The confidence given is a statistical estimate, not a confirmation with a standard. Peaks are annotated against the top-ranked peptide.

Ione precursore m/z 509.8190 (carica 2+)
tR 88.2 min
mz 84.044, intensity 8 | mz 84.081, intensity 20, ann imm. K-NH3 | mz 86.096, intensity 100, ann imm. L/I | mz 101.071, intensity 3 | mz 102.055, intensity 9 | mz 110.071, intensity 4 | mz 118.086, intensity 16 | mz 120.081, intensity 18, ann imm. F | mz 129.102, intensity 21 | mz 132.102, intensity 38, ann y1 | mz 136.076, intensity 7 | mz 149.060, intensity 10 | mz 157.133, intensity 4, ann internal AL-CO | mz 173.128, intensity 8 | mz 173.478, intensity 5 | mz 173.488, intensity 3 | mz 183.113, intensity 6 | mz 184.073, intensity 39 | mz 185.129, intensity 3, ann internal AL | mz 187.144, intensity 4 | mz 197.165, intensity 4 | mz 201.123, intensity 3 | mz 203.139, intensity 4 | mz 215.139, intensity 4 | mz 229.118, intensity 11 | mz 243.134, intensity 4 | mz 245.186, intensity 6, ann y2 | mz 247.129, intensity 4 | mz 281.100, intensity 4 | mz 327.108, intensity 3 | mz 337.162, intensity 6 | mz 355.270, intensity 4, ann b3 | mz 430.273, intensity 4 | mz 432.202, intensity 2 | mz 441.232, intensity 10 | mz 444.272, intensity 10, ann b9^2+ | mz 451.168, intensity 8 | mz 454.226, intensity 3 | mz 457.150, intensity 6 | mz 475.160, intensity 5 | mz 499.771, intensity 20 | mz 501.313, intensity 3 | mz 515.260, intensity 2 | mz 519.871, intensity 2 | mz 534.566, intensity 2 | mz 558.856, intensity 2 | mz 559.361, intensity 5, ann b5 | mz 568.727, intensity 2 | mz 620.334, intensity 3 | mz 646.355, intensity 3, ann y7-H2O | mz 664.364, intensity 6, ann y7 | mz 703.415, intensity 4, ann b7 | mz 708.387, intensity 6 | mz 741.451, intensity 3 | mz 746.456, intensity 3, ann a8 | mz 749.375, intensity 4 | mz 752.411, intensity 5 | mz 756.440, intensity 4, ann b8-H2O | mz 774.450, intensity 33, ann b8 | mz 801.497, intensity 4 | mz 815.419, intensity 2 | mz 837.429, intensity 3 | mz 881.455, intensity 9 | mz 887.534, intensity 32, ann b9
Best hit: KLLGFGSALL
Confidence: 0.50
Could also be: KIIGFGSALL (0.50)
I/L variants: identical fragment masses.
Neutral mass: 1017.623 Da

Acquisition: Taxonomy: Homo sapiens. Experimental condition: run type: fraction series; strain: SK-N-MC expressing HLA-A*02:01; material: cells; health: Ewing sarcoma; treatment: interferon gamma; dose: 100 IU/mL; time: 24 h; extract: HLA class I peptides (bb7.2 immunoprecipitation); fraction: 7. Note that the peptides were measured with no protease digestion. Precursors were fragmented using HCD; instrument: Orbitrap Fusion.